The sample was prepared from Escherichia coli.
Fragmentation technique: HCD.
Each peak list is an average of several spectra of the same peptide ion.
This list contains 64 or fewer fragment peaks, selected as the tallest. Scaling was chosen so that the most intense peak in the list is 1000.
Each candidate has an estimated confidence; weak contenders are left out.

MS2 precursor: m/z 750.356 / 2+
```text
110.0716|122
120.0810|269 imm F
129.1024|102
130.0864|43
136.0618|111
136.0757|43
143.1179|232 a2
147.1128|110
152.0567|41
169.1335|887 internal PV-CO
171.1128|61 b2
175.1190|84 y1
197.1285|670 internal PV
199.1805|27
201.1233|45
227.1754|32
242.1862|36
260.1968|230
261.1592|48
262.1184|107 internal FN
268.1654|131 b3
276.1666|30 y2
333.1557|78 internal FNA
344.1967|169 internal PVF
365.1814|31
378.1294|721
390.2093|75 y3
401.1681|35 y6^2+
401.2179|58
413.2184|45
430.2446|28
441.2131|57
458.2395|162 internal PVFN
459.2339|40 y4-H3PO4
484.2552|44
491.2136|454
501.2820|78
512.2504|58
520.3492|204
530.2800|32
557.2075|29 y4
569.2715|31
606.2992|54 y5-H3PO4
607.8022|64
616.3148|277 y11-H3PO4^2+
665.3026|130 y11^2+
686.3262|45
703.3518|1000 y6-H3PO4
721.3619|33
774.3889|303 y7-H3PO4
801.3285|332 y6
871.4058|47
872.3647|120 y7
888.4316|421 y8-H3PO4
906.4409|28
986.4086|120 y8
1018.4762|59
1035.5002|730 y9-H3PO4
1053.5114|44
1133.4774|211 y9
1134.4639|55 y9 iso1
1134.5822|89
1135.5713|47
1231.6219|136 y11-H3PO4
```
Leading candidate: GIPVFNAPFS[Phospho]NTR [98%]
Mods: phosphorylation on S10
Calculated monoisotopic mass: 1498.6970 Da
Intensity explained: 68%
Bond coverage: 10 of 12
Source protein: D-3-phosphoglycerate dehydrogenase (serA, P0A9T0)
Residues: 98-110
Protein's organism: Escherichia coli